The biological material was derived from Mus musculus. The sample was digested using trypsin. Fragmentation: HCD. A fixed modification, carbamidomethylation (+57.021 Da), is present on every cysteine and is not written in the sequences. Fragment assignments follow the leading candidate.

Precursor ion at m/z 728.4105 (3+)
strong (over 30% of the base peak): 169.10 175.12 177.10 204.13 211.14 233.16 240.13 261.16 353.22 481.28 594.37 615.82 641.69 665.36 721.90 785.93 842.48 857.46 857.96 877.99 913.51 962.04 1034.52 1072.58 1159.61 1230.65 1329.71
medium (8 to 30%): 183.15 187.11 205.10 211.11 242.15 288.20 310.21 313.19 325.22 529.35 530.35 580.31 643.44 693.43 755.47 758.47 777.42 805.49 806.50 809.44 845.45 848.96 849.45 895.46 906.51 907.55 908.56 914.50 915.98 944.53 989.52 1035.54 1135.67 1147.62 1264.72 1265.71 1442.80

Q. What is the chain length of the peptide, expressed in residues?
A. 21 residues long.

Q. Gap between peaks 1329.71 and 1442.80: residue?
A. The separation is 113.09, consistent with leucine or isoleucine (L/I) at residue mass 113.08.

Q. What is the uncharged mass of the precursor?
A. Result 2182.210 Da; calc: (m/z − 1.00728) × 3.

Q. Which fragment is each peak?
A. y2 +GK = 204.13, y7 = 845.45, y8 +V = 944.53, y10 +GA = 1072.58, y11 +S = 1159.61, y11^2+ = 580.31, y12 +A = 1230.65, y12^2+ = 615.82, y13 +V = 1329.71, y13^2+ = 665.36, y14 +L = 1442.80, y14^2+ = 721.90, y15^2+ +Q = 785.93, y16^2+ +L = 842.48, y17^2+ +A = 877.99, y18^2+ +A = 913.51, y19^2+ +P = 962.04, y19^3+ = 641.69, b2 +IF = 261.16, y2-17 = 187.11, y15-17^2+ = 777.42, a2 = 233.16, internal PA = 169.10, internal PAA = 240.13, internal LQ = 242.15, internal ALQ = 313.19, internal PAAL = 353.22, internal PAALQ = 481.28, internal PAALQL = 594.37

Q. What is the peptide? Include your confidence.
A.
- IFPAALQLVASGAVQLREDGK (0.99)